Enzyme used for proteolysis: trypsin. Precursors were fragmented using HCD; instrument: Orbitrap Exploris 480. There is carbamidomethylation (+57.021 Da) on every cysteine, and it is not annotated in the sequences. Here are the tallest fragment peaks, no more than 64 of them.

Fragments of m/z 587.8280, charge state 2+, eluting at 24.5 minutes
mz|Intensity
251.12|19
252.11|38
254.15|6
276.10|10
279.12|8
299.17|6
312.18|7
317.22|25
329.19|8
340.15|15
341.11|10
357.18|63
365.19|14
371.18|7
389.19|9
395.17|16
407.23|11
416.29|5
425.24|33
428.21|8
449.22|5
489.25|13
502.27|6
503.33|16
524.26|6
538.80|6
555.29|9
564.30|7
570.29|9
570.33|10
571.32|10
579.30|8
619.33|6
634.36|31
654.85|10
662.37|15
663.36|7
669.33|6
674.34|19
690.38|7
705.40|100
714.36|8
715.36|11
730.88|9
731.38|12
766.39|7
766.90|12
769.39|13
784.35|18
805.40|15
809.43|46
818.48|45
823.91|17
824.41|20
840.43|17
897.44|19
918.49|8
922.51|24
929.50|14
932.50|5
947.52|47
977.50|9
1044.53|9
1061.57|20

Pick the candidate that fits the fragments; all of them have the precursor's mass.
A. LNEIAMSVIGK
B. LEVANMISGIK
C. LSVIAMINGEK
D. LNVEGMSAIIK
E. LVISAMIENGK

Select A (LNEIAMSVIGK). Tally of matched b and y ions: 9 for A, 2 for B, 1 for C, 2 for D and 1 for E.

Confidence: 99%
Peak assignments: y3 317.22 | y4 416.29 | y5 503.33 | y6 634.36 | y7 705.40 | y8 818.48 | y9 947.52 | y10 1061.57 | b3 357.18 | y9-18 929.50 | y10-17 1044.53 | b3-17 340.15 | b5-17 524.26 | b8-18 840.43 | a3 329.19 | int AMSV 389.19 | int NEIA 428.21